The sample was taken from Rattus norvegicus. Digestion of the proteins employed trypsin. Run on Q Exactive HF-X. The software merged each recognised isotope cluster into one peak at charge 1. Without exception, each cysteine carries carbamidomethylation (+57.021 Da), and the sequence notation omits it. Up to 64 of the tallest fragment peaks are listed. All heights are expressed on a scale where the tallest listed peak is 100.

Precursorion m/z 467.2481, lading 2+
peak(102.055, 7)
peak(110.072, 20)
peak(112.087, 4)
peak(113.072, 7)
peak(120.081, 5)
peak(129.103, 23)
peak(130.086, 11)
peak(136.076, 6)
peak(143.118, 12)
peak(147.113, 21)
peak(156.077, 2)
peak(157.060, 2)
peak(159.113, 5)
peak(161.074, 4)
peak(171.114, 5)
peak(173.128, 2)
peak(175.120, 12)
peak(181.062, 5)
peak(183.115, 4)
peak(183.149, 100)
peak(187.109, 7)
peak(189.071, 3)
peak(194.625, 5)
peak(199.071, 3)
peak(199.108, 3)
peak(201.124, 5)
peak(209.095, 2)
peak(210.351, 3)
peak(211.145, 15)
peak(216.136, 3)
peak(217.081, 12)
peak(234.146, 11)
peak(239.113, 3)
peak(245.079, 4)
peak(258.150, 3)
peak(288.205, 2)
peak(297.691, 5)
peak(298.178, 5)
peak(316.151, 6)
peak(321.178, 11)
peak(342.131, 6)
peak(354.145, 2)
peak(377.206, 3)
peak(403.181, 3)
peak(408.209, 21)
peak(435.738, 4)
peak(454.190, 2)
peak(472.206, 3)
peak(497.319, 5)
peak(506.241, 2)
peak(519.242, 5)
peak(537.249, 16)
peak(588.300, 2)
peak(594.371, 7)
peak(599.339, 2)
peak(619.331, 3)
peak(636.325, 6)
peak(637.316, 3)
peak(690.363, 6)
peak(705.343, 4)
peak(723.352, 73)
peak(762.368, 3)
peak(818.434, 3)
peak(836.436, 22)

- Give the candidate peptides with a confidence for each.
  - PISVESSSK - confident, 99%

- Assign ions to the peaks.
  y1 (147.11); y2 (234.15); y3 (321.18); y4 (408.21); y5 (537.25); y6 (636.33); y7 (723.35); y8 (836.44); b2 (211.15); b3 (298.18); y1-H2O (129.10); y1-NH3 (130.09); y2-H2O (216.14); y5-H2O (519.24); y7-H2O (705.34); y8-H2O (818.43); a2 (183.15); internal SV-CO (159.11); internal IS-CO (173.13); internal IS-H2O (183.12); internal SV (187.11); internal ES-H2O (199.07); internal IS (201.12); internal ES (217.08); internal SVE (316.15); internal SVES (403.18); E immonium (102.06)

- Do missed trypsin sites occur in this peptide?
  No.

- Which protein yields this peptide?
  Calcyclin-binding protein (Cacybp, Q6AYK6), residues 136 to 144.

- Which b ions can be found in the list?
  b2 and b3.

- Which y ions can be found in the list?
  y1, y2, y3, y4, y5, y6, y7 and y8.